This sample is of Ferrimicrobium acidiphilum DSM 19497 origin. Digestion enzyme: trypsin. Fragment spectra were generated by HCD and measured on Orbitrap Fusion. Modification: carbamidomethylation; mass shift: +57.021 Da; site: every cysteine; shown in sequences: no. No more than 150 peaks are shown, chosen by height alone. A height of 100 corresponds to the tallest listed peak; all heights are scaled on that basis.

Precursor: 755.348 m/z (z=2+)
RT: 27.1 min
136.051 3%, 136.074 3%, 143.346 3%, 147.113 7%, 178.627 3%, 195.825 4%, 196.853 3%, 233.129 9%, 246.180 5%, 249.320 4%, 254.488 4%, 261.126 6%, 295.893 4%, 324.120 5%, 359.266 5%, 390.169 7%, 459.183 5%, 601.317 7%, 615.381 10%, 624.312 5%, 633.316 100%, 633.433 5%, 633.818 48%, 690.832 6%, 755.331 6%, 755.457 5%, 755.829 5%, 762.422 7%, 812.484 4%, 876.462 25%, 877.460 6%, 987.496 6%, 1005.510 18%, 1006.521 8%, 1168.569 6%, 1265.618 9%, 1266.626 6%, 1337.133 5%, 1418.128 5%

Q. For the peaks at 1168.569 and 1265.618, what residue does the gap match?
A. Subtraction gives 97.049, which matches the residue mass of proline (P) (97.053).

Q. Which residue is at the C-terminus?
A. K = lysine.

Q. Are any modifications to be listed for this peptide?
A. Yes. Mods: oxidation on M7.

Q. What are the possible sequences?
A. EDPYENM[Oxidation]GAQLVK (firm)

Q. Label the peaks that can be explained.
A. 147.113 is y1 | 246.180 is y2 | 359.266 is y3 | 615.381 is y6 | 762.422 is y7 | 876.462 is y8 | 1005.510 is y9 | 1168.569 is y10 | 1265.618 is y11 | 633.316 is y11++ | 690.832 is y12++ | 987.496 is y9-H2O | 601.317 is y11-CH4SO++ | 624.312 is y11-H2O++ | 324.120 is b3-H2O | 233.129 is internal-PY-CO | 261.126 is internal-PY | 390.169 is internal-PYE | 136.074 is imm Y | 633.818 is y11++ isotope | 877.460 is y8 isotope | 1006.521 is y9 isotope | 1266.626 is y11 isotope

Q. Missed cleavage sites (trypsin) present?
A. It has none.

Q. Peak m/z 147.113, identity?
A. The peak at m/z 147.113 is the ion y1, which here means the last residue (K), charge 1+.